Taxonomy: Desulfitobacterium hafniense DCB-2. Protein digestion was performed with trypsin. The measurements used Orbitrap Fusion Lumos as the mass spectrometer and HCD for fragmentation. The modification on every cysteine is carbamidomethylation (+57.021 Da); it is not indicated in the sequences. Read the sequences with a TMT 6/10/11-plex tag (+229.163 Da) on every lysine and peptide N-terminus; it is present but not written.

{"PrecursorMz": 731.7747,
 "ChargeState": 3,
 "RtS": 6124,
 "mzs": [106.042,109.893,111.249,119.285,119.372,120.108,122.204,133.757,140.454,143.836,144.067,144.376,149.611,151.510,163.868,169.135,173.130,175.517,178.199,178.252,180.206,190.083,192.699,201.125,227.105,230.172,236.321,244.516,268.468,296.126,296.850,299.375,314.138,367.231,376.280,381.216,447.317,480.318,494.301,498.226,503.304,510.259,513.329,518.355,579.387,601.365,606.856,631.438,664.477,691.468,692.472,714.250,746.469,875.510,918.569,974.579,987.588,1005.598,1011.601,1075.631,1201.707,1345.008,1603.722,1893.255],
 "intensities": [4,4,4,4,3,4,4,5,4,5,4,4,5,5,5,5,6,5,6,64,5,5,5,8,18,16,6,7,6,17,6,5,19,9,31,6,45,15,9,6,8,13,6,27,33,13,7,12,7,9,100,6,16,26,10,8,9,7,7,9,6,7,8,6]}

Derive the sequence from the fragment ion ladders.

A neutral mass of 2192.302 Da follows from the precursor at m/z 731.7747 with charge 3+.

From the C-terminus, the y series, with water plus one proton (19.018) as its origin:
y1 376.280: +357.262 = K(+229.16)
y2 447.317: +71.037 = A
y3 518.355: +71.038 = A
y4 631.438: +113.083 = L/I
y5 746.469: +115.031 = D
y6 875.510: +129.041 = tentatively E
y7 974.579: +99.069 = V
y8 1075.631: +101.052 = T
Between the last y ion and the whole peptide (MH+): 1117.68 = an unread stretch

Take a proton (1.007) as the start and read the b series from the N-terminus:
b1 367.231: +366.224 = H with the terminal +229.16
b2 480.318: +113.087 = L/I
b3 579.387: +99.069 = V
b4 692.472: +113.085 = L/I
b6 918.569: +226.097 = maybe E + P; order not shown
b7 1005.598: +87.029 = S

From b 1005.598, y 1075.631 and the neutral mass: 113.09 = L/I

The steps fix HLVL<226.097>SLTV<129.041>DLAAK, where a mass stands for residues that they leave open. Leu and Ile weigh the same, so both are written L.

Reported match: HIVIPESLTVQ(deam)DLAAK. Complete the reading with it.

Gap 226.097 -> PE (226.095)
Gap 129.041 -> Q(deam) (129.043)
Whole peptide: calculated 2192.282 Da, measured 2192.302.

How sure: 0.99
Annotation: internal-SL-CO = 173.13, internal-SL = 201.13, internal-PE = 227.11, intact tag = 230.17, internal-PES-H2O = 296.13, internal-PES = 314.14, b1 = 367.23, y1 = 376.28, y2 = 447.32, b2 = 480.32, b7-H2O(2+) = 494.30, b7(2+) = 503.30, y3 = 518.36, b3 = 579.39, b9-H2O(2+) = 601.37, y4 = 631.44, a4 = 664.48, b4 = 692.47, y5 = 746.47, y6 = 875.51, b6 = 918.57, y7 = 974.58, b7-H2O = 987.59, b7 = 1005.60, y8 = 1075.63